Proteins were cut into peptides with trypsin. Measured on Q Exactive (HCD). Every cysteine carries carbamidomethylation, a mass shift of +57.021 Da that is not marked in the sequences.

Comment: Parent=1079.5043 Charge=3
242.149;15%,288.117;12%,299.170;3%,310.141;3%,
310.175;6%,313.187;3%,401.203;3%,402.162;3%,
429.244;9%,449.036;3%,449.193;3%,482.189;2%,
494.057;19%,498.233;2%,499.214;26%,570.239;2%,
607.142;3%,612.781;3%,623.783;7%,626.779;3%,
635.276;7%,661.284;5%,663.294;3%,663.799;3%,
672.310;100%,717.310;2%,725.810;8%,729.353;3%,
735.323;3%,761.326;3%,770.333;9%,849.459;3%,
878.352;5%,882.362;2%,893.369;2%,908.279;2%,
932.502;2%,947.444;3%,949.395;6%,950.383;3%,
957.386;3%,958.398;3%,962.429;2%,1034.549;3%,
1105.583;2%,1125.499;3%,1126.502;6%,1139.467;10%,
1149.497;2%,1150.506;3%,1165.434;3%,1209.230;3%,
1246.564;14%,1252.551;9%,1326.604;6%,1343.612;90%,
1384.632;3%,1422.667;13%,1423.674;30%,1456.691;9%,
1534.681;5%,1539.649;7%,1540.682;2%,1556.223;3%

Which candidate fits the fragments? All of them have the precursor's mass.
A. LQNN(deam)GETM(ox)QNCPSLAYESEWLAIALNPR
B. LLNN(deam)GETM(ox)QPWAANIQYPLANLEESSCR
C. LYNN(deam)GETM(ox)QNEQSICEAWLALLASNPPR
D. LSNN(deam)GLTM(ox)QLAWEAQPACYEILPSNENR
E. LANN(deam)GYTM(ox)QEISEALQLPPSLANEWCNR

Answer: E
The b and y ion matches total 1 for A, 0 for B, 1 for C, 1 for D and 16 for E.

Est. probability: 0.90
Matched peaks: int. LQ at 242.149, int. SEA at 288.117, b3 at 299.170, int. ALQ at 313.187, int. ISEA at 401.203, y3 at 449.193, y10^2 at 623.783, y4 at 635.276, y11-18^2 at 663.294, y11-17^2 at 663.799, y11^2 at 672.310, b7-18 at 717.310, b7 at 735.323, y6 at 878.352, b8 at 882.362, y7 at 949.395, b10 at 1139.467, y9 at 1149.497, y9+i at 1150.506, y10 at 1246.564, b11 at 1252.551, y11-17 at 1326.604, y11 at 1343.612, y12 at 1456.691, b14 at 1539.649